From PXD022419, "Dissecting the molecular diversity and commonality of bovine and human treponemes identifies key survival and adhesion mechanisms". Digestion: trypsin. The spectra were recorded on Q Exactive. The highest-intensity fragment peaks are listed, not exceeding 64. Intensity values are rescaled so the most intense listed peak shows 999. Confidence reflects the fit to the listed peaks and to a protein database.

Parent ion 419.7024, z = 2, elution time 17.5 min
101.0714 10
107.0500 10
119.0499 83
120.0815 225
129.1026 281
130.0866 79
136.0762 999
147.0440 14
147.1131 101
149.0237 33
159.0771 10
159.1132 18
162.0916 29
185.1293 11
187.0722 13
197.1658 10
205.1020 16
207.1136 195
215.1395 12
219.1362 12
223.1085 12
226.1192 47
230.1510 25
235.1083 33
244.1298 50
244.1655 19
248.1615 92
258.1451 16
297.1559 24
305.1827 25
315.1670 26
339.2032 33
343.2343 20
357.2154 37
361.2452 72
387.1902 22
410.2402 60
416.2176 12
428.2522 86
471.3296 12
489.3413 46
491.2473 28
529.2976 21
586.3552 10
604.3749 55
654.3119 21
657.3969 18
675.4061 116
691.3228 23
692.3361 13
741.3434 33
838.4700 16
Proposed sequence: FSAQEEK, probability 0.90
Modifications: none
Chemical formula: C36H55N9O14
Theoretical neutral mass: 837.3868 Da
Mass error: +4.0 ppm
Explained intensity: 30%
Peak annotations:
| m/z | ion |
|---|---|
| 101.07 | immonium Q |
| 120.08 | immonium F |
| 129.10 | y1-H2O+ |
| 130.09 | y1-NH3+ |
| 147.11 | y1+ |
| 207.11 | a2+ |
| 235.11 | b2+ |
| 258.15 | y2-H2O+ |
| 387.19 | y3-H2O+ |
| 691.32 | y6+ |